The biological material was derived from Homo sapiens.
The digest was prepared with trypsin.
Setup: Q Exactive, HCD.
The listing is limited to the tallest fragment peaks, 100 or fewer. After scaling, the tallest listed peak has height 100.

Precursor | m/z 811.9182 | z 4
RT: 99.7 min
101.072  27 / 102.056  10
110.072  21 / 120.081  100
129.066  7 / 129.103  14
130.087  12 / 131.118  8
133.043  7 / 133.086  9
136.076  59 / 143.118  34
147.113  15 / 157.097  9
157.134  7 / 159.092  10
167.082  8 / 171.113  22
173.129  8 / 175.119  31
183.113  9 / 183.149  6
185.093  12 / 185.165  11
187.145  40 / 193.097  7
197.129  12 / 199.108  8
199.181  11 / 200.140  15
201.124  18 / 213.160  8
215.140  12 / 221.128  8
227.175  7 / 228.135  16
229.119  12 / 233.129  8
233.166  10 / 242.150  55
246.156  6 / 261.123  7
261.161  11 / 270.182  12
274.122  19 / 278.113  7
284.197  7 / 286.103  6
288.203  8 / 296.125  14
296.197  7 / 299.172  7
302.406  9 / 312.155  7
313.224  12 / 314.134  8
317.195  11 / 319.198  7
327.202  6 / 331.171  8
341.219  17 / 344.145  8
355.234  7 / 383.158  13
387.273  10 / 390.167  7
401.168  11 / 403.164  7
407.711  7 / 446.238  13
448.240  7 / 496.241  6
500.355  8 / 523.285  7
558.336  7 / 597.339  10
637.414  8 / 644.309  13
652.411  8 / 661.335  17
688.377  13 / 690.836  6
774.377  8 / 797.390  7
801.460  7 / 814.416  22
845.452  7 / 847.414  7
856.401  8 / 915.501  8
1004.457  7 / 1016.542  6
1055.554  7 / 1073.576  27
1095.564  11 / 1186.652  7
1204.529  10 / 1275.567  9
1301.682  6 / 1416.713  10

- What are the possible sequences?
    LC(cam)LEQLGLQPSESIFLDDLGTNLK(gg)EAAR	99%

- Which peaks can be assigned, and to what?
  y1 175.119
y2 246.156
y3 317.195
y4 446.238
y5 688.377
y6 801.460
y7 915.501
y8 1016.542
y9 1073.576
y10 1186.652
y11 1301.682
y12 1416.713
y19²⁺ 1095.564
b2 274.122
b5 644.309
b7 814.416
b9 1055.554
b7-NH3 797.390
internal LGL 284.197
internal PSE-H2O 296.125
internal QLG 299.172
internal PSE 314.134
internal LDD 344.145
internal PSES 401.168
internal C(cam)LE 403.164
imm Q 101.072
imm E 102.056
imm F 120.081
imm C(cam) 133.043

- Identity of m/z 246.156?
  The signal at m/z 246.156 corresponds to y2, namely the last 2 residues (AR), charge 1+.

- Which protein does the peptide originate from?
  Acyl-CoA dehydrogenase family member 10 (ACAD10, Q6JQN1), residues 196 to 223.